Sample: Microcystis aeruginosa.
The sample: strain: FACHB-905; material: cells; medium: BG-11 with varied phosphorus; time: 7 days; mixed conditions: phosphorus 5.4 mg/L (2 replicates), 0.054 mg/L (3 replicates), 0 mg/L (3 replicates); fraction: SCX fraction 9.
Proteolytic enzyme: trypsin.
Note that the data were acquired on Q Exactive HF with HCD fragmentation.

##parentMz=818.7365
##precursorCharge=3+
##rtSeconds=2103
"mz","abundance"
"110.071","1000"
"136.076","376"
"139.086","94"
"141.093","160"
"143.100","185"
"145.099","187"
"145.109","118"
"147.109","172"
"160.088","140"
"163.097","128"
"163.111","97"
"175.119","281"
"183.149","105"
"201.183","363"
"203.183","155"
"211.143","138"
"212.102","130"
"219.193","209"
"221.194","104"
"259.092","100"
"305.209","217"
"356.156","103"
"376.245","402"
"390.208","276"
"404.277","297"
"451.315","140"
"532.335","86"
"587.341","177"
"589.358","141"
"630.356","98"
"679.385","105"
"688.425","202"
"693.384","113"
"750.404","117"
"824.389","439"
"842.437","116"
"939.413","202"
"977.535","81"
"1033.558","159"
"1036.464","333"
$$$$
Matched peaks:
mz,ion
175.119,y_1 +R
390.208,y_3 +NT
824.389,y_7
939.413,y_8 +D
1036.464,y_9 +P
404.277,b_1 +[iTRAQ8plex]-V
532.335,b_2 +Q
589.358,b_3 +G
688.425,b_4 +V
1033.558,b_7 +MVD
110.071,imm. H
136.076,imm. Y
305.209,intact tag
Interpretation: [iTRAQ8plex]-VQGVMVDFTHPDGVYDNTR, probability 99%
PTMs: an iTRAQ 8-plex tag on the N-terminus; Theoretical neutral mass: 2453.1952 Da; Precursor error: -3.1 ppm; Explained intensity: 50%; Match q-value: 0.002; Source protein: 4-hydroxy-tetrahydrodipicolinate reductase (dapB, B0JU93); Protein's organism: Microcystis aeruginosa; Order not fixed by the main ion series: M5-D7, F8-H10, G13-D16, N17-T18